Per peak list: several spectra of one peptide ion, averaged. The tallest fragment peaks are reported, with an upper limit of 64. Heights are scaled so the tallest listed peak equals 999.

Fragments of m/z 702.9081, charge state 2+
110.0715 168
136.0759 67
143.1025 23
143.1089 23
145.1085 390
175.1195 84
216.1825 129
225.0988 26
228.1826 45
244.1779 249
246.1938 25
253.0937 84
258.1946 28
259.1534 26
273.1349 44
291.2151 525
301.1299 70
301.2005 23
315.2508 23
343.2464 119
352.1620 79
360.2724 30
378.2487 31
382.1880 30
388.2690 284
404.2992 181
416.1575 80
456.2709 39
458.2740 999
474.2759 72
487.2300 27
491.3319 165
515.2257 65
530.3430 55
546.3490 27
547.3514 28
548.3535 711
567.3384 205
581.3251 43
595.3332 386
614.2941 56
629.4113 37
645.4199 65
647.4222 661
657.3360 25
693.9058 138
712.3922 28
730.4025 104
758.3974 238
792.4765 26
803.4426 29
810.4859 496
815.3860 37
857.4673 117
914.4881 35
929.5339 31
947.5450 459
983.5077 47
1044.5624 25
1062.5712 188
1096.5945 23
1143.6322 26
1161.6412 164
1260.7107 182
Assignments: 110.0715 immonium H, 136.0759 immonium Y, 145.1085 whole tag, 216.1825 a1, 225.0988 internal DH-CO, 244.1779 b1, 253.0937 internal DH, 273.1349 internal HY-CO, 291.2151 y1, 301.1299 internal HY, 315.2508 a2, 343.2464 b2, 352.1620 internal VDH, 404.2992 y2, 416.1575 internal DHY, 458.2740 b3, 474.2759 y7++, 491.3319 y3, 515.2257 internal VDHY, 530.3430 y4-H2O, 548.3535 y4, 567.3384 a4, 581.3251 y9++, 595.3332 b4, 629.4113 y5-H2O, 647.4222 y5, 693.9058 precursor-H2O++, 730.4025 a5, 758.3974 b5, 792.4765 y6-H2O, 810.4859 y6, 857.4673 b6, 914.4881 b7, 929.5339 y7-H2O, 947.5450 y7, 983.5077 b8-H2O, 1044.5624 y8-H2O, 1062.5712 y8, 1096.5945 b9-H2O, 1143.6322 y9-H2O, 1161.6412 y9
Assignment: (+144.10)-VVDHYVGSLK(+144.10)
Posterior probability: 99%
Explained intensity: 87%; Backbone bonds with an ion: 9 of 9; Order taken from the database: none

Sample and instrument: This sample is of Plasmodium falciparum origin. Which fragmentation method? HCD.